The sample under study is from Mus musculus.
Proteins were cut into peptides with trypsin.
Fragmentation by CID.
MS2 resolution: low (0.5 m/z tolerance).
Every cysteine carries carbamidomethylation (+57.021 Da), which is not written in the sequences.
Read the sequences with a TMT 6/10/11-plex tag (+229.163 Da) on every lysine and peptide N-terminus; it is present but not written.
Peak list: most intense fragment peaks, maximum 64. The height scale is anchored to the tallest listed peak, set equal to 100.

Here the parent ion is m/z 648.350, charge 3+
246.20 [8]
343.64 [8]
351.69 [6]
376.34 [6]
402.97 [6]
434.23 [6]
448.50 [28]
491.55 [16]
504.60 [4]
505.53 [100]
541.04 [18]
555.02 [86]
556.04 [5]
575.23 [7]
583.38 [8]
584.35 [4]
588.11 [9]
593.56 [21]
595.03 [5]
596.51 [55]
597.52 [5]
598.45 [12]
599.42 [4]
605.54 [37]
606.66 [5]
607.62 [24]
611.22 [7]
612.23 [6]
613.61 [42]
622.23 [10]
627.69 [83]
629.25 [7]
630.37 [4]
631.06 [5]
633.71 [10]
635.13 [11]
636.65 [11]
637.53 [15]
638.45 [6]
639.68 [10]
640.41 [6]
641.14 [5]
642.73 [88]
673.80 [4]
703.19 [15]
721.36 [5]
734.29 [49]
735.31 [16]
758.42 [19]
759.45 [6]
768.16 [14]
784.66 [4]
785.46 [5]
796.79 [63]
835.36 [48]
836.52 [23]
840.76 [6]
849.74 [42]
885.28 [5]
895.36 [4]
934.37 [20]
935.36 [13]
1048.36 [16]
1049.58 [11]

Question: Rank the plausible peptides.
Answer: AIALCHNVTPVYEAR
Confidence in the match: almost certain

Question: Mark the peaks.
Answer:
m/z 246.20: y2
m/z 448.50: b6^2
m/z 505.53: b7^2
m/z 555.02: b8^2
m/z 593.56: y10^2
m/z 596.51: b9-H2O^2
m/z 598.45: b4
m/z 599.42: b4+i
m/z 605.54: b9^2
m/z 703.19: b11^2
m/z 734.29: y6
m/z 735.31: y6+i
m/z 758.42: b5
m/z 759.45: b5+i
m/z 835.36: y7
m/z 836.52: y7+i
m/z 849.74: b13^2
m/z 895.36: b6
m/z 934.37: y8
m/z 935.36: y8+i
m/z 1048.36: y9

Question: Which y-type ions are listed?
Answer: y2, y6, y7, y8, y9 and y10.

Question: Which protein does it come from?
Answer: Probable phospholipid-transporting ATPase IIB (Atp9b, P98195), residues 546 to 560.

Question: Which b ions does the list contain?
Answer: b4, b5, b6, b7, b8, b9, b11 and b13.